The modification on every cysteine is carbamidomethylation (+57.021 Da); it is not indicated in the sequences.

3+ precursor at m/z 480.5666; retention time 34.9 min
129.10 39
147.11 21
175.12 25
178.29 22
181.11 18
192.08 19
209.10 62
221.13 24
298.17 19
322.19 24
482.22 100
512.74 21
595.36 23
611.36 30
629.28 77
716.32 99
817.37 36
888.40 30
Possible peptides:
- AHTK(gg)ATSFCFR [very high, 99%]
Elemental formula: C62H94N20O18S
Monoisotopic mass: 1438.6776 Da
Precursor error: +0.3 ppm
Share of listed intensity explained: 68%
Backbone bonds with an ion: 8 of 10
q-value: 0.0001
Protein match: Ryanodine receptor 1 (Ryr1, E9PZQ0)
Location: 308-318
What each peak is:
mz,ion
175.12,y1
181.11,a2
209.10,b2
322.19,y2
482.22,y3
629.28,y4
716.32,y5
817.37,y6
888.40,y7

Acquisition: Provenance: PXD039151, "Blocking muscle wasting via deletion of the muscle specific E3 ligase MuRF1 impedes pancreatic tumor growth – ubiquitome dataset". Taxonomy: Mus musculus. Experimental condition: material: tibialis anterior muscle (pooled); extract: diGly (K-ε-GG) ubiquitin remnant peptide enrichment. The digest was prepared with trypsin. Setup: Orbitrap Fusion Lumos, HCD.